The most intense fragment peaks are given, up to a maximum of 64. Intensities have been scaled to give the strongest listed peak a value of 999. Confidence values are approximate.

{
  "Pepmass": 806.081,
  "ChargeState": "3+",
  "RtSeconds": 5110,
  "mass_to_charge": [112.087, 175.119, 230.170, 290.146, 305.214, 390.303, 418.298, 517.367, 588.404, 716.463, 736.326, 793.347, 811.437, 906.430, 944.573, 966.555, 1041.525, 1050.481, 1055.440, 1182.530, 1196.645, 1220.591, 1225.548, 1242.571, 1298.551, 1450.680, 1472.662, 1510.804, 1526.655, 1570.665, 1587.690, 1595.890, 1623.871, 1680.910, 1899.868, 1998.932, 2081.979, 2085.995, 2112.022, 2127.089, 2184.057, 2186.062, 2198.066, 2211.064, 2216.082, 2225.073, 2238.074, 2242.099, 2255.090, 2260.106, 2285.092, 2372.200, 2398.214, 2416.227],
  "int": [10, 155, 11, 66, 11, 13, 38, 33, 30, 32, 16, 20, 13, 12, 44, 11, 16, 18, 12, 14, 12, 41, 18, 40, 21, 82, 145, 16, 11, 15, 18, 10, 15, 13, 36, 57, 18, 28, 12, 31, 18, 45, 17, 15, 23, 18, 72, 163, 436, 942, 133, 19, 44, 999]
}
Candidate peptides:
  [+304.2071]-LVAQLDTEGIGSLGPGYEDR plus a sodium ion in place of a proton (+21.982 Da), site not determined [high]
Species: Rattus norvegicus; Observed mass: 2415.221 Da
Peak assignments:
imm R-NH3	112.09
y1	175.12
y2	290.15
intact tag	305.21
a1	390.30
b1	418.30
b2	517.37
b3	588.40
b4	716.46
y6	736.33
y7	793.35
y8	906.43
b6	944.57
y10	1050.48
b8	1196.65
y12	1220.59
y14	1472.66
b12	1510.80
y15-NH3	1570.67
y15	1587.69
b14	1680.91
y18	1899.87
y19	1998.93
b18	2127.09
b19-NH3	2225.07
b19	2242.10
precursor	2416.23

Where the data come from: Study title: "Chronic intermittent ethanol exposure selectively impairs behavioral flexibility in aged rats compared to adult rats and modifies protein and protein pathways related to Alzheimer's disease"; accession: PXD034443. The origin of the sample is Rattus norvegicus. The sample: material: hippocampus; time: young adult (8 weeks old at start); tmt mix: ethanol gavage and water gavage rats; fraction: 22. The sample was digested using trypsin. Spectra from Q Exactive HF.